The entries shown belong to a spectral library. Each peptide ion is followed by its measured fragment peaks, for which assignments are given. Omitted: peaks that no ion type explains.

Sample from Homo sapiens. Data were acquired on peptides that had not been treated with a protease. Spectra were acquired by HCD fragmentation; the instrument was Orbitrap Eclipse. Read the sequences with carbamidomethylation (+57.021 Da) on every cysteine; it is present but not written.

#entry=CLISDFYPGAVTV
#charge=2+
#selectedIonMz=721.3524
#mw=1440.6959
m/z (Th) | intensity | Ion
----- | ----- | -----
120.080 | 67 | imm F
136.075 | 146 | imm Y
201.121 | 273 | y2-H2O+
219.133 | 1000 | y2+
226.117 | 539 | int(PGA)
246.126 | 548 | a2+
274.122 | 438 | b2+
318.206 | 59 | y3+
325.188 | 280 | int(PGAV)
350.137 | 85 | int(SDF)
359.214 | 47 | a3+
371.222 | 60 | y4-H2O+
387.207 | 209 | b3+
426.237 | 182 | int(PGAVT)
474.245 | 45 | b4+
513.201 | 53 | int(SDFY)
525.301 | 89 | y6-H2O+
543.314 | 530 | y6+
589.268 | 113 | b5+
706.377 | 65 | y7+
718.315 | 65 | b6-H2O+
736.338 | 193 | b6+
871.402 | 114 | a7+
881.400 | 107 | b7-H2O+
899.401 | 354 | b7+
1053.474 | 123 | b9+
1124.517 | 231 | b10+
1223.584 | 78 | b11+
Estimated confidence: 0.99